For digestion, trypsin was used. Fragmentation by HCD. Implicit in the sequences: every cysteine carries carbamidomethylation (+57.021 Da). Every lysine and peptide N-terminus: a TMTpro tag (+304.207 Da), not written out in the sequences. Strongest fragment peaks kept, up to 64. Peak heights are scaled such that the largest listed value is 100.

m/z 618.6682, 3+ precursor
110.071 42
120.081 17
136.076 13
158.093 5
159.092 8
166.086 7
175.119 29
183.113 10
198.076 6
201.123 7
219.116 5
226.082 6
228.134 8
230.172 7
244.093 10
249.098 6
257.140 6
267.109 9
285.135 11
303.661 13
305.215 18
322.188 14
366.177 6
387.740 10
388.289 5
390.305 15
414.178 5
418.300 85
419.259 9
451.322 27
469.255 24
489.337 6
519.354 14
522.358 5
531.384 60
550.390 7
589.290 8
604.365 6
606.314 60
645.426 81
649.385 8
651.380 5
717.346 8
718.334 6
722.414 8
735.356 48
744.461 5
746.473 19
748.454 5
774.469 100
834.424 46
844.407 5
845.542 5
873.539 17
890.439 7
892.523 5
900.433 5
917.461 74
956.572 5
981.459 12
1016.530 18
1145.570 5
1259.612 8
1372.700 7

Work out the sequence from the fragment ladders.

A precursor at m/z 618.6682 with charge 3+ means a neutral mass of 1852.983 Da.

The y series is read from the C-terminus and starts from water plus a proton (19.018):
y1 175.119: +156.101 = R
y2 322.188: +147.069 = F
y3 469.255: +147.067 = F
y4 606.314: +137.059 = H
y5 735.356: +129.042 = E
y6 834.424: +99.068 = V
y7 981.459: +147.035 = M(+15.99)
What is left from the last y ion to MH+: 872.53 = residues not identified by this step

The b ladder begins at 1.007 (a proton) and is read from the N-terminus:
b1 418.300: +417.293 = L/I with the terminal +304.21
b2 531.384: +113.084 = L/I
b3 645.426: +114.042 = N
b4 774.469: +129.043 = E
b5 873.539: +99.070 = V

The peptide in the match is LLNEVM[+15.9949]VEHFFR, at 1852.983 Da by calculation. Telling L from I takes more than these masses.

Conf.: almost certain, 99%
Assignments: 175.119 is y1 +R, 322.188 is y2 +F, 469.255 is y3 +F, 606.314 is y4 +H, 303.661 is y4^2+, 735.356 is y5 +E, 834.424 is y6 +V, 981.459 is y7 +M[+15.9949], 418.300 is b1 +L, 531.384 is b2 +L, 645.426 is b3 +N, 774.469 is b4 +E, 873.539 is b5 +V, 158.093 is y1-NH3, 589.290 is y4-NH3, 717.346 is y5-H2O, 718.334 is y5-NH3, 917.461 is y7-CH4SO, 1016.530 is y8-CH4SO, 1145.570 is y9-CH4SO, 1259.612 is y10-CH4SO, 1372.700 is y11-CH4SO, 956.572 is b6-CH4SO, 390.305 is a1, 746.473 is a4, 845.542 is a5, 226.082 is internal NE-H2O, 228.134 is internal LN, 244.093 is internal NE, 249.098 is internal EH-H2O, 257.140 is internal HF-CO, 267.109 is internal EH, 285.135 is internal HF, 366.177 is internal VEH, 414.178 is internal EHF, 110.071 is imm. H, 120.081 is imm. F, 305.215 is cleaved tag